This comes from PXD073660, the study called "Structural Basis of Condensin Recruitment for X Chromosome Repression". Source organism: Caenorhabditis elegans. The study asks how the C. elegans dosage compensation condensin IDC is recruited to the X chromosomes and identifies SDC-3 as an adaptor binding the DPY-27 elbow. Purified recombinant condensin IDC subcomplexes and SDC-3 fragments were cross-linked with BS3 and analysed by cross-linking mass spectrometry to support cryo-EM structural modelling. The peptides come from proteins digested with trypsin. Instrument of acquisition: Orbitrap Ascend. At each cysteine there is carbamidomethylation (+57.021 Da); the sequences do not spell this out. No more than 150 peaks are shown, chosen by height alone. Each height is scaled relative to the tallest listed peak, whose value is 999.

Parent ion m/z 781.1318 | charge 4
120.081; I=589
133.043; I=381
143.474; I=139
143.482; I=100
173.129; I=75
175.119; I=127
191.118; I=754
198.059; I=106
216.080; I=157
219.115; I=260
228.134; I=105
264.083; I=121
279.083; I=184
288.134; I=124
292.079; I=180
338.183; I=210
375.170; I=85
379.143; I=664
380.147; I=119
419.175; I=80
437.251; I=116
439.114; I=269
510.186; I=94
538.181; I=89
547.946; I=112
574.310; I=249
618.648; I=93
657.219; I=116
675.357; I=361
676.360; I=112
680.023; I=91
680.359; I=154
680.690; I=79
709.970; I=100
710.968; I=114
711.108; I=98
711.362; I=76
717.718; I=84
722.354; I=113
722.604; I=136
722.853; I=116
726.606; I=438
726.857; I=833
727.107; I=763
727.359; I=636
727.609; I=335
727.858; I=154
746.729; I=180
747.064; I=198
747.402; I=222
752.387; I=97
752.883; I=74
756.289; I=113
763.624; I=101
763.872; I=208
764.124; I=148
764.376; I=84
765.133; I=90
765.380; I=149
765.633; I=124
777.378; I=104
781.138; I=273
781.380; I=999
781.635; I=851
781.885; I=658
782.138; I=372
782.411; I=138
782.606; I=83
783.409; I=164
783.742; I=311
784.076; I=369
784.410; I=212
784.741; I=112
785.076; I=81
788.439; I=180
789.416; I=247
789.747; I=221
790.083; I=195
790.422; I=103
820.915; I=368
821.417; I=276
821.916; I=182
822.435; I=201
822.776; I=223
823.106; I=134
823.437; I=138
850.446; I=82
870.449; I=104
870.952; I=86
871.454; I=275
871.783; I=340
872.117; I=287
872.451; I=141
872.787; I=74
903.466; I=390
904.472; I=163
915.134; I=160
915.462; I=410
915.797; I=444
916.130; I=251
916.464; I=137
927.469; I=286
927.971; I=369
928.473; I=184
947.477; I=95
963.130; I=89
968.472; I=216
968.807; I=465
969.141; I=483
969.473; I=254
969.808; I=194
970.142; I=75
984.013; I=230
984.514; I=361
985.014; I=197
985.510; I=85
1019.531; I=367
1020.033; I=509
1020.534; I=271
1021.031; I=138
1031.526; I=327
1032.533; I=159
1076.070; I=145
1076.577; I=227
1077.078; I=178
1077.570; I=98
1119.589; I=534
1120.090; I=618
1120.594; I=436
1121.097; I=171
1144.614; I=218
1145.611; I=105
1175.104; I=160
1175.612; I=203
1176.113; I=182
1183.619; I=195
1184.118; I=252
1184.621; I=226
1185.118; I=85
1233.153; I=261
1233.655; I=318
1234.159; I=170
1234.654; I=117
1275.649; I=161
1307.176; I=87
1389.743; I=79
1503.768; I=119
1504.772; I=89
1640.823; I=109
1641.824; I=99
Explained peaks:
- 175.119: y1
- 338.183: y2
- 437.251: y3
- 574.310: y4
- 675.357: y5
- 788.439: y6
- 903.466: y7
- 1031.526: y8
- 1144.614: y9
- 1275.649: y10
- 1503.768: y12
- 752.387: y12^2
- 1640.823: y13
- 820.915: y13^2
- 870.449: y14^2
- 927.469: y15^2
- 618.648: y15^3
- 984.013: y16^2
- 1019.531: y17^2
- 680.023: y17^3
- 1076.070: y18^2
- 717.718: y18^3
- 1119.589: y19^2
- 746.729: y19^3
- 1183.619: y20^2
- 789.416: y20^3
- 1233.153: y21^2
- 822.435: y21^3
- 871.454: y22^3
- 915.134: y23^3
- 968.472: y24^3
- 726.606: y24^4
- 219.115: b2
- 379.143: b3
- 510.186: b4
- 657.219: b5
- 756.289: b6
- 1175.104: y20-17^2
- 191.118: a2
- 765.133: prec-64^4
- 781.138: prec^4
- 228.134: int. VQ
- 264.083: int. CM-28
- 279.083: int. MM[Oxidation]
- 292.079: int. CM
- 375.170: int. M[Oxidation]VQ
- 439.114: int. CMM[Oxidation]
- 538.181: int. CMM[Oxidation]V
- 120.081: F immonium
- 133.043: C(cam) immonium
- 380.147: b3 isotope
- 676.360: y5 isotope
- 680.359: y17^3 isotope
- 680.690: y17^3 2nd isotope
- 726.857: y24^4 isotope
- 727.107: y24^4 2nd isotope
- 727.359: y24^4 3rd isotope
- 747.064: y19^3 isotope
- 747.402: y19^3 2nd isotope
- 752.883: y12^2 isotope
- 765.380: prec-64^4 isotope
- 765.633: prec-64^4 2nd isotope
- 789.747: y20^3 isotope
- 790.083: y20^3 2nd isotope
- 790.422: y20^3 3rd isotope
- 821.417: y13^2 isotope
- 821.916: y13^2 2nd isotope
- 822.776: y21^3 isotope
- 823.106: y21^3 2nd isotope
- 823.437: y21^3 3rd isotope
- 870.952: y14^2 isotope
- 871.783: y22^3 isotope
- 872.117: y22^3 2nd isotope
- 872.451: y22^3 3rd isotope
- 904.472: y7 isotope
- 915.462: y23^3 isotope
- 915.797: y23^3 2nd isotope
- 916.130: y23^3 3rd isotope
- 927.971: y15^2 isotope
- 928.473: y15^2 2nd isotope
- 968.807: y24^3 isotope
- 969.141: y24^3 2nd isotope
- 969.473: y24^3 3rd isotope
- 984.514: y16^2 isotope
- 985.014: y16^2 2nd isotope
- 985.510: y16^2 3rd isotope
- 1020.033: y17^2 isotope
- 1020.534: y17^2 2nd isotope
- 1021.031: y17^2 3rd isotope
- 1032.533: y8 isotope
- 1076.577: y18^2 isotope
- 1077.078: y18^2 2nd isotope
- 1077.570: y18^2 3rd isotope
- 1120.090: y19^2 isotope
- 1120.594: y19^2 2nd isotope
- 1121.097: y19^2 3rd isotope
- 1145.611: y9 isotope
- 1175.612: y20-17^2 isotope
- 1176.113: y20-17^2 2nd isotope
- 1184.118: y20^2 isotope
- 1184.621: y20^2 2nd isotope
- 1185.118: y20^2 3rd isotope
- 1233.655: y21^2 isotope
- 1234.159: y21^2 2nd isotope
- 1234.654: y21^2 3rd isotope
- 1504.772: y12 isotope
- 1641.824: y13 isotope
Shortlist:
1. AFCMM[Oxidation]VQSLAINVHDLMLQDITHVYR 90%
2. AFCM[Oxidation]MVQSLAINVHDLMLQDITHVYR 10%
Too few site-determining ions to place the modification firmly.
PTMs: oxidation on M5
Theoretical neutral mass: 3120.5017 Da
Mass error: -1.2 ppm
Intensity explained: 76%
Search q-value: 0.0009
Protein: Condensin complex subunit 1 (dpy-28, Q9U2M1)
Measured neutral mass: 3120.498 Da